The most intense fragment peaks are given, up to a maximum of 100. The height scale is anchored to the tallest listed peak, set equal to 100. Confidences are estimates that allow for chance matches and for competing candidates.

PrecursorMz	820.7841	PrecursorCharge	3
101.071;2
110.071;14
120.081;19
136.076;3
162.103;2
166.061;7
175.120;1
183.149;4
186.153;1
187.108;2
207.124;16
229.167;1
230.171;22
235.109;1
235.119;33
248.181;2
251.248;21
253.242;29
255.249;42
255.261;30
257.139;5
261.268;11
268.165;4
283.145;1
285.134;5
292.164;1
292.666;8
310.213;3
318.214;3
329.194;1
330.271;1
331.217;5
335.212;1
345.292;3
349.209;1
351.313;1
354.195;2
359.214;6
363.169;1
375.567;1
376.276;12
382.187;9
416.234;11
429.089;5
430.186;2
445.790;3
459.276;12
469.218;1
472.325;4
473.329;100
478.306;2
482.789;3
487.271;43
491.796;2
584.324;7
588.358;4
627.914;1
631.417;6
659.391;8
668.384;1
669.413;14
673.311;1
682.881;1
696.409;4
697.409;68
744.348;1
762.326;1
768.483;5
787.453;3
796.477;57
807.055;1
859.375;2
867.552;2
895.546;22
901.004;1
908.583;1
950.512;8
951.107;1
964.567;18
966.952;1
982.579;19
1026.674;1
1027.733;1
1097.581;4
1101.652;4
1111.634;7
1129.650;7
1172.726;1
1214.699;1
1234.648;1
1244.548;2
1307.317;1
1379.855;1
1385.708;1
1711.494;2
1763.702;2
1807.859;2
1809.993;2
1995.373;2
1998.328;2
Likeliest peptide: [TMT6plex]-EGAPIVVSFPHFYQADPK[TMT6plex]
Match probability: 99%
Alternative assignments: n/a
Elemental formula: C111[13C]8H176N24[15N]2O30
Error: +2.0 ppm
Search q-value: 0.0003
Residues the ladder does not order: none
Peak annotations: 473.33 [y2] | 697.41 [b5] | 796.48 [b6] | 487.27 [b3] | 235.12 [int(PH)] | 230.17 [intact tag] | 895.55 [b7] | 120.08 [imm. F] | 982.58 [b8] | 964.57 [b8-H2O] | 207.12 [int(PH-CO)] | 110.07 [imm. H] | 669.41 [a5] | 459.28 [a3] | 376.28 [y1] | 416.23 [b2] | 382.19 [int(FPH)] | 659.39 [y4] | 950.51 [y6] | 584.32 [b4] | 1129.65 [b9] | 1111.63 [b9-H2O] | 359.21 [b1] | 285.13 [int(HF)] | 257.14 [int(HF-CO)] | 768.48 [a6] | 331.22 [a1] | 1101.65 [a9] | 588.36 [y3] | 1097.58 [y7] | 787.45 [y5] | 136.08 [imm. Y] | 310.21 [int(PIV)] | 867.55 [a7] | 187.11 [int(VS)] | 101.07 [imm. Q] | 744.35 [int(PHFYQA)] | 1234.65 [y8] | 469.22 [int(SFPH)] | 673.31 [int(PHFYQ)] | 363.17 [int(YQA)] | 235.11 [int(SF)]

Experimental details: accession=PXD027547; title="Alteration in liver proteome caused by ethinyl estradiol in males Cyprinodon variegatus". The sample comes from Cyprinodon variegatus. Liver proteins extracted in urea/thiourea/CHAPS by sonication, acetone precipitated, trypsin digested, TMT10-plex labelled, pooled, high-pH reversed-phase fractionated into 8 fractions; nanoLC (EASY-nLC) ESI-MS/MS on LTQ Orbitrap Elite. Sample details: run type: fraction series; material: liver; sex: male; TMT mix: 5 ethinyl estradiol 100 ng/L pools and 5 solvent control (DMSO) pools; time: 7 days exposure. Cleaved with trypsin. Instrument | LTQ Orbitrap Elite.